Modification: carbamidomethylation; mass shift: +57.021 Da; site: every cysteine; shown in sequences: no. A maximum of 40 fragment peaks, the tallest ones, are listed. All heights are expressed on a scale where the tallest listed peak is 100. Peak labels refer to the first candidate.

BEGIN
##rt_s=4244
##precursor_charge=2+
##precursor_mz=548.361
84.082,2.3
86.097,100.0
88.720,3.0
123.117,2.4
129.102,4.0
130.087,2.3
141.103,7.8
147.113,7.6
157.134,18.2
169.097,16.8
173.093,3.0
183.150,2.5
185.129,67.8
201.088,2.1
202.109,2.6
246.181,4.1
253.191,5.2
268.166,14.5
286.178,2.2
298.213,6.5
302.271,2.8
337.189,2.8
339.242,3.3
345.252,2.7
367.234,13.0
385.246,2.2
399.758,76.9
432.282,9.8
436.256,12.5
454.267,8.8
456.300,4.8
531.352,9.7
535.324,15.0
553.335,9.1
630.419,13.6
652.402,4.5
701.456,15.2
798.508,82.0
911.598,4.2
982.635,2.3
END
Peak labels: 147.113 = y1, 246.181 = y2, 345.252 = y3, 432.282 = y4, 531.352 = y5, 630.419 = y6, 701.456 = y7, 798.508 = y8, 399.758 = y8++, 911.598 = y9, 456.300 = y9++, 982.635 = y10, 185.129 = b2, 298.213 = b3, 129.102 = y1-H2O, 130.087 = y1-NH3, 157.134 = a2, 141.103 = int. PA-CO, 169.097 = int. PA, 268.166 = int. PAV, 286.178 = int. VVS, 367.234 = int. PAVV, 385.246 = int. VVSV, 454.267 = int. PAVVS, 553.335 = int. PAVVSV, 84.082 = immonium K-NH3, 86.097 = immonium L/I
Call: LAIPAVVSVVK
Chance of being right: 99%
Chemical formula: C52H94N12O13
Calculated monoisotopic mass: 1094.7063 Da
Intensity explained: 89%
Cleavages seen: 10 of 10
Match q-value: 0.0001
Order not shown by the fragments: none

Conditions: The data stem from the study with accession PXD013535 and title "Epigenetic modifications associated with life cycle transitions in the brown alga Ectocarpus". Taxonomy: Ectocarpus siliculosus. Sample details: strain: Ec32; material: histones from isolated nuclei; extract: acid-extracted histones, SDS-PAGE gel band, protease digest. Digestion: trypsin. Spectra from Q Exactive HF-X, fragmentation method HCD.